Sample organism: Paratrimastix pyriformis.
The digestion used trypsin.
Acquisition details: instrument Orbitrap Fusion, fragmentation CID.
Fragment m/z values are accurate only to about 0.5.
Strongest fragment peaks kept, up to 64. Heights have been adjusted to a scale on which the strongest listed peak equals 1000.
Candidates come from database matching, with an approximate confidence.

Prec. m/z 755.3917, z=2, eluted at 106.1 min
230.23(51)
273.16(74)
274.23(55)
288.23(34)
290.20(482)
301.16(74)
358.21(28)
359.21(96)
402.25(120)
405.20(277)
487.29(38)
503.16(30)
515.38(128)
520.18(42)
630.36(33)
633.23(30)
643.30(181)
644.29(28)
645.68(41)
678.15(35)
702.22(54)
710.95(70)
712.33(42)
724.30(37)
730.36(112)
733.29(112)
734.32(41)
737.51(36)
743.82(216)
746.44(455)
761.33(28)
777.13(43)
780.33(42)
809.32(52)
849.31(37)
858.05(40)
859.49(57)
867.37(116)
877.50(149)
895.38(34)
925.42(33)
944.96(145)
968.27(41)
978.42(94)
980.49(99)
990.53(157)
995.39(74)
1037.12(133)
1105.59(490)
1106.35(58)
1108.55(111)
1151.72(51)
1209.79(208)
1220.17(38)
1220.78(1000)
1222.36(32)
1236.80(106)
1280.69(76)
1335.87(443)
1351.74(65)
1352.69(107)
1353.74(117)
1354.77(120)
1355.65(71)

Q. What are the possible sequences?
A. [+229.1629]-ATIQSFLDDDR
Confidence in the match: 99%

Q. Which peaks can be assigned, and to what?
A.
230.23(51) none
273.16(74) none
274.23(55) none
288.23(34) none
290.20(482) y2
301.16(74) b1
358.21(28) none
359.21(96) none
402.25(120) b2
405.20(277) y3
487.29(38) a3
503.16(30) y4-NH3
515.38(128) b3
520.18(42) y4
630.36(33) none
633.23(30) y5
643.30(181) b4
644.29(28) b4 M+1
645.68(41) none
678.15(35) none
702.22(54) none
710.95(70) none
712.33(42) none
724.30(37) none
730.36(112) b5
733.29(112) none
734.32(41) none
737.51(36) none
743.82(216) none
746.44(455) precursor-H2O++
761.33(28) none
777.13(43) none
780.33(42) y6
809.32(52) none
849.31(37) y7-H2O
858.05(40) none
859.49(57) b6-H2O
867.37(116) y7
877.50(149) b6
895.38(34) none
925.42(33) none
944.96(145) none
968.27(41) none
978.42(94) y8-NH3
980.49(99) none
990.53(157) b7
995.39(74) y8
1037.12(133) none
1105.59(490) b8
1106.35(58) none
1108.55(111) y9
1151.72(51) none
1209.79(208) none
1220.17(38) none
1220.78(1000) b9
1222.36(32) none
1236.80(106) none
1280.69(76) none
1335.87(443) b10
1351.74(65) none
1352.69(107) none
1353.74(117) none
1354.77(120) none
1355.65(71) none

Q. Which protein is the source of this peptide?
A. Nitroreductase family protein (PAPYR_36, A0ABQ8UZ55), residues 108 to 118.

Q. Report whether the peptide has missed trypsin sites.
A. No, none.

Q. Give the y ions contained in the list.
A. y2, y3, y4, y5, y6, y7, y8 and y9.

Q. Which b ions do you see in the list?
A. b1, b2, b3, b4, b5, b6, b7, b8, b9 and b10.